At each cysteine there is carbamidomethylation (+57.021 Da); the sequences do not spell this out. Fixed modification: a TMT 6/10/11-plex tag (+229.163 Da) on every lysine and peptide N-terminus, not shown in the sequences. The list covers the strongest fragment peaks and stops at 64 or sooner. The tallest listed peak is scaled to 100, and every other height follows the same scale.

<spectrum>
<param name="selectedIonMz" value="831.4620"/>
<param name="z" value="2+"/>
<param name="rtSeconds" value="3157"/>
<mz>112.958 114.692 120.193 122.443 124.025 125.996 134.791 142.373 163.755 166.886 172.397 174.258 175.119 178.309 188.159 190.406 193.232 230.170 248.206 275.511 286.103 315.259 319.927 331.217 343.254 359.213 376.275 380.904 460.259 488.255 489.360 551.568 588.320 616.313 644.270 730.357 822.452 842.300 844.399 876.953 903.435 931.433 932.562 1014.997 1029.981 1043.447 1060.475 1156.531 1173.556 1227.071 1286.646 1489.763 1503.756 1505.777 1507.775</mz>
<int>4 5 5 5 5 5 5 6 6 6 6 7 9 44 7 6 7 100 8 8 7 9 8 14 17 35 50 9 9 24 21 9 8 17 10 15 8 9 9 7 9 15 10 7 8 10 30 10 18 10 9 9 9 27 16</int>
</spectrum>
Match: EEQNNSELLK
Assignment confidence: 0.99
Chemical formula: C65[13C]8H122N16[15N]2O25; Matched intensity: 57%; Cleavage: one end was not made by the enzyme; Residues the ladder does not order: none
What each peak is:
mz,ion
376.275,y1
489.360,y2
932.562,y6
359.213,b1
488.255,b2
616.313,b3
730.357,b4
844.399,b5
931.433,b6
1060.475,b7
1173.556,b8
1286.646,b9
1043.447,b7-NH3
1156.531,b8-NH3
331.217,a1
460.259,a2
588.320,a3
903.435,a6
822.452,prec-H2O 2+
230.170,intact tag

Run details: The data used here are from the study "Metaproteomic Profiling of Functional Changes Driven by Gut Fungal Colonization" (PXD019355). Species of origin: Mus musculus. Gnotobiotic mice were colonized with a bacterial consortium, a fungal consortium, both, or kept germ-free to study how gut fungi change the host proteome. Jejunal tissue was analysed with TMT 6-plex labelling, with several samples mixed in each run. The sample: material: jejunal tissue. Digestion was done with trypsin. The spectra come from Orbitrap Fusion Lumos, and fragmentation was by HCD.